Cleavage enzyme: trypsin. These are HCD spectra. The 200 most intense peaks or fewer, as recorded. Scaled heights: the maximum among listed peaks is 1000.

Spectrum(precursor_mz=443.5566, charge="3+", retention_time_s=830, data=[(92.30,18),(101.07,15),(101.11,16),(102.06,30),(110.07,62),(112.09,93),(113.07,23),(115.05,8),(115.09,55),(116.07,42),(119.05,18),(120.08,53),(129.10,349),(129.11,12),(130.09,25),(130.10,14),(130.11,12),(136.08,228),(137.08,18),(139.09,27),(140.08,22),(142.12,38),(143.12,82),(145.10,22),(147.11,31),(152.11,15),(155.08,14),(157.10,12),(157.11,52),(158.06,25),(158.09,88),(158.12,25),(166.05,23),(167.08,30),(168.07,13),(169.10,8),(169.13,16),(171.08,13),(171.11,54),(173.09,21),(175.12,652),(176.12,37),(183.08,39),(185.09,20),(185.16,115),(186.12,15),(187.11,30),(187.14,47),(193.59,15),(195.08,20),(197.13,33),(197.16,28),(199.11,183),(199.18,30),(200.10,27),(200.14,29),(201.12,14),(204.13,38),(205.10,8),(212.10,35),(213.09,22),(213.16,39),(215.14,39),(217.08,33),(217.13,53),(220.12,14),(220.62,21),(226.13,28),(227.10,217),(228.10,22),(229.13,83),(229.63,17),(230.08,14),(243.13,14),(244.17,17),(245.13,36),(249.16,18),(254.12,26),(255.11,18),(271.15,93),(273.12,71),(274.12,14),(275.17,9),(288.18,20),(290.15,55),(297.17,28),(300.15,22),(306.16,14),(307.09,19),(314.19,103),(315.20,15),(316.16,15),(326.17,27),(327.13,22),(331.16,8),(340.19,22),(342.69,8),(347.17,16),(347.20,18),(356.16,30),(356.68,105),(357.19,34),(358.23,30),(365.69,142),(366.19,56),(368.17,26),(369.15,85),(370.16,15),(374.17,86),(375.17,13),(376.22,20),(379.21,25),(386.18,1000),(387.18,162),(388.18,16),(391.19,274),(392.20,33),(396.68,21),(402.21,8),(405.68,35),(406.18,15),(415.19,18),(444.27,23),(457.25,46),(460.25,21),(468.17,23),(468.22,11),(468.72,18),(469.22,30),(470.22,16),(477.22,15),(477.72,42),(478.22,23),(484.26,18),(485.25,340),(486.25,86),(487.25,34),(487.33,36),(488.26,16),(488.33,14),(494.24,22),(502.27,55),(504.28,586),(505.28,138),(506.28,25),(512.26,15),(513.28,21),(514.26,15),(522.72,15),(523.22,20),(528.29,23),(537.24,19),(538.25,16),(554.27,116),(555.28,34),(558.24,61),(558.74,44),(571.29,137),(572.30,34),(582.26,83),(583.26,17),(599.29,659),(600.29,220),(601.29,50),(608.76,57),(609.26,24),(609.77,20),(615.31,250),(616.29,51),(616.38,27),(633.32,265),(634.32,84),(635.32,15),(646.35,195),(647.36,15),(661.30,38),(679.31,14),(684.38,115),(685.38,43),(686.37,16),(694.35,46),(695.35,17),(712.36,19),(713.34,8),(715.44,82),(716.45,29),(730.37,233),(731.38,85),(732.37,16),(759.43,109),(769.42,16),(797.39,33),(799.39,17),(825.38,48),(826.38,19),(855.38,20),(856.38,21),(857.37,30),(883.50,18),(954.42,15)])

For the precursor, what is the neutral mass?
Using (m/z − 1.00728) × 3, the mass is 1327.648 Da.

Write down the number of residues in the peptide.
Peptide length = 11 residues.

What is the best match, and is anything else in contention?
RNDVNPEITDR [0.99]

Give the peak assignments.
386.18: b3, 599.29: b5, 175.12: y1, 504.28: y4, 485.25: b4, 391.19: y3, 633.32: y5, 615.31: y5-H2O, 730.37: y6, 600.29: b5 iso1, 227.10: int. PE, 199.11: int. PE-CO, 387.18: b3 iso1, 365.69: y6++, 505.28: y4 iso1, 571.29: a5, 356.68: y6-H2O++, 271.15: b2, 112.09: immonium R-NH3, 158.09: y1-NH3, 374.17: y3-NH3, 486.25: b4 iso1, 731.38: y6 iso1, 369.15: b3-NH3, 634.32: y5 iso1, 582.26: b5-NH3, 273.12: y2-NH3, 366.19: y6++ iso1, 290.15: y2, 157.11: y1-H2O, 616.29: y5-NH3, 601.29: b5 iso2, 825.38: b7, 187.14: int. IT-CO, 457.25: a4, 215.14: int. IT, 176.12: y1 iso1, 212.10: int. NP, 357.19: y6-H2O++ iso1, 572.30: a5 iso1, 487.25: b4 iso2, 197.13: int. IT-H2O, 392.20: y3 iso1, 797.39: a7, 217.08: int. TD, 102.06: immonium E, 254.12: b2-NH3, 368.17: b3-H2O, 506.28: y4 iso2, 340.19: int. PEI, 228.10: int. PE iso1, 300.15: b5++, 712.36: y6-H2O, 488.26: b4 iso3, 732.37: y6 iso2, 388.18: b3 iso2, 635.32: y5 iso2, 370.16: b3-NH3 iso1, 193.59: b3++, 243.13: b4++, 274.12: y2-NH3 iso1, 679.31: b6-NH3, 230.08: int. ND, 129.11: a1, 468.22: b4-NH3, 713.34: y6-NH3

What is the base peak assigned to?
m/z 386.18 represents b3, namely the first 3 residues (RND), charge 1+.

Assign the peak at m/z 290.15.
Ion y2 is the peak at m/z 290.15: the last 2 residues (DR), charge 1+.